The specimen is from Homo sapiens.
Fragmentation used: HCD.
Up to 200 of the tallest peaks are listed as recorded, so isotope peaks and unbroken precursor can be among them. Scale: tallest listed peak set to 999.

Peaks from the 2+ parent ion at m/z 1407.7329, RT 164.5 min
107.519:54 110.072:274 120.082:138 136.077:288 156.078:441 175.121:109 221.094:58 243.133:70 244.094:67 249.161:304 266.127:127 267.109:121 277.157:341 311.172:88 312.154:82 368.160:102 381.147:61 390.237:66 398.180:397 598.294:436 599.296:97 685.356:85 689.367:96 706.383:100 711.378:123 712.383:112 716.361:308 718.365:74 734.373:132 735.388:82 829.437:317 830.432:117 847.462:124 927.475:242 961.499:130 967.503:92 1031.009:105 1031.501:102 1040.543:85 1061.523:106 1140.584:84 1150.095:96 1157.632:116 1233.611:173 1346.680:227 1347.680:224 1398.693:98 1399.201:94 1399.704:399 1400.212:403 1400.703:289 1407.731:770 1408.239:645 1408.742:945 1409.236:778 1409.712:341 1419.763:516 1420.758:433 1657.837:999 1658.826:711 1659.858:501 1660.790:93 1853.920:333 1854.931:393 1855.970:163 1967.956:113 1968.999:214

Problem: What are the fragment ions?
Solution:
- 1657.84: y(14)
- 1408.74: prec 2+ 2nd isotope
- 1409.24: prec 2+ 3rd isotope
- 1407.73: prec 2+
- 1408.24: prec 2+ isotope
- 156.08: y(1)
- 598.29: y(5)
- 398.18: y(3)
- 1854.93: y(16) isotope
- 277.16: b(2)
- 1853.92: y(16)
- 829.44: b(8)-H2O
- 716.36: b(7)-H2O
- 249.16: a(2)
- 136.08: imm. Y
- 110.07: imm. H
- 927.48: y(16) 2+
- 1346.68: y(11)
- 1347.68: y(11) isotope
- 1233.61: y(10)
- 734.37: b(7)
- 961.50: b(9)
- 266.13: y(2)-H2O
- 847.46: b(8)
- 711.38: y(6)
- 267.11: y(2)-NH3
- 1157.63: b(11)
- 1967.96: y(17)
- 712.38: y(6) isotope
- 706.38: a(7)
- 1398.69: prec-H2O 2+
- 599.30: y(5) isotope
- 1399.20: prec-H2O 2+ isotope
- 967.50: y(8)
- 311.17: internal NPV
- 1040.54: b(10)-H2O
- 1140.58: b(11)-NH3
- 312.15: internal PVD
- 243.13: internal LE
- 390.24: b(3)
- 381.15: y(3)-NH3

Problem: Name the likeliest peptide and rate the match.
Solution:
#1 LYLEGTGINPVPVDLHEQQLSLNQH (confidence 99%)

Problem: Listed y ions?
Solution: y1, y3, y5, y6, y8, y10, y11, y14, y16 and y17.

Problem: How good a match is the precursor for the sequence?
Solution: m/z (calc) = 1407.7247; error = +5.8 ppm.

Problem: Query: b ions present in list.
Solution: b2, b3, b7, b8, b9 and b11.

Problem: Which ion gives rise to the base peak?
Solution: The peak at m/z 1657.837 belongs to y(14), i.e. the last 14 residues (PVDLHEQQLSLNQH), charge 1+.